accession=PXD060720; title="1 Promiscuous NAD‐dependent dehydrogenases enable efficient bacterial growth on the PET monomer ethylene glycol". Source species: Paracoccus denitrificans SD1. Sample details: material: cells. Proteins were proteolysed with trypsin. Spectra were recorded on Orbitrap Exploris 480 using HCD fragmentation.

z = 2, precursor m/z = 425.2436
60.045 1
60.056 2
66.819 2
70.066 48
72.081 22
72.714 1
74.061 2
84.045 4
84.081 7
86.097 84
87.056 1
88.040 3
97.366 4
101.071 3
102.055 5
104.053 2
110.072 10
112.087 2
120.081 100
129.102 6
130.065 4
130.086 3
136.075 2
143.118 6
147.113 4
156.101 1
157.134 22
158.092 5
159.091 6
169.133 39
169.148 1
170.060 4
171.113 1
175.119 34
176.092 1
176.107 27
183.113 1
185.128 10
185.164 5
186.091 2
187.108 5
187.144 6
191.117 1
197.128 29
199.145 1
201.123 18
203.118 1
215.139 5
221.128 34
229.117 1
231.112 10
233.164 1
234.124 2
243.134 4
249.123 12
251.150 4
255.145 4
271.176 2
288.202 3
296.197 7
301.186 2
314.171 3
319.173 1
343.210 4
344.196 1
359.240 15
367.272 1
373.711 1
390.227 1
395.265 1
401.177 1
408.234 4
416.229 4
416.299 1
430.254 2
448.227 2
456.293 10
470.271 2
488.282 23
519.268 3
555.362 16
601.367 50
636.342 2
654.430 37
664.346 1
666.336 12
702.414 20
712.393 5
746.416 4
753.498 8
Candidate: FTLEALR (very high)
Mods: none
Calculated mass: 848.4756 Da
Precursor error: -3.5 ppm
Bonds covered: 6 of 6
Protein: Initiator RepB protein (Pden_5034, A1BC50)
Protein's organism: Paracoccus denitrificans
Observed mass: 848.473 Da
Explained peaks:
imm. F: 120.081
imm. L/I: 86.097
y5: 601.367
a2: 221.128
y1: 175.119
TL-18 internal: 197.128
y4: 488.282
AL-28 internal: 157.134
y6: 702.414
y3: 359.240
b2: 249.123
AL internal: 185.128
b2-18: 231.112
TL-28 internal: 187.144
TL internal: 215.139
imm. E: 102.055
y1-17: 158.092
imm. E-18: 84.045
LE internal: 243.134
LEA internal: 314.171
y2: 288.202
y5(2+): 301.186
y4-18: 470.271
imm. T: 74.061
y2-17: 271.176
imm. R-17: 112.087
b3-18: 344.196